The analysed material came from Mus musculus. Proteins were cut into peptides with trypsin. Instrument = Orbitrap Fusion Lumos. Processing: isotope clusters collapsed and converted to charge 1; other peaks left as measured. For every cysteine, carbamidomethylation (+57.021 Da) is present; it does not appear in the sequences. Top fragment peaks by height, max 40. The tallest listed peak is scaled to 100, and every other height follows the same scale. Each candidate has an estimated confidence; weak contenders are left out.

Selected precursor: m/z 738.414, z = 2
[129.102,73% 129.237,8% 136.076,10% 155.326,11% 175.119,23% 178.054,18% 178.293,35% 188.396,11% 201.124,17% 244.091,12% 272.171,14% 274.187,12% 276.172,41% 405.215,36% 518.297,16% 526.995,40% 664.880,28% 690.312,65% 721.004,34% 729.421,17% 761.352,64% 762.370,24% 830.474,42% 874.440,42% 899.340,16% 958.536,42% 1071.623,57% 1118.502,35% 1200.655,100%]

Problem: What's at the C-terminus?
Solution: That is lysine (K).

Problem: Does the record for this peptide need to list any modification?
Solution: No modification to report.

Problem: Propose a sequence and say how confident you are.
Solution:
- FKEIQTQNLNLK, 0.99

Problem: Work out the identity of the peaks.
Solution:
* 129.102 = y1-H2O
* 276.172 = b2
* 405.215 = b3
* 518.297 = b4
* 664.880 = y11^2
* 729.421 = y6
* 830.474 = y7
* 958.536 = y8
* 1071.623 = y9
* 1200.655 = y10

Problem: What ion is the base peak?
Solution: The annotation at m/z 1200.655 is y10, which stands for the last 10 residues (EIQTQNLNLK), charge 1+.

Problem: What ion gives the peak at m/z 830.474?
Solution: The ion y7 gives the peak at m/z 830.474; it corresponds to the last 7 residues (TQNLNLK), charge 1+.

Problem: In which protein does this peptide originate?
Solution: CASP8-associated protein 2 (Casp8ap2, Q9WUF3), residues 94 to 105.

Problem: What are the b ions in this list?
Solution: b2, b3 and b4.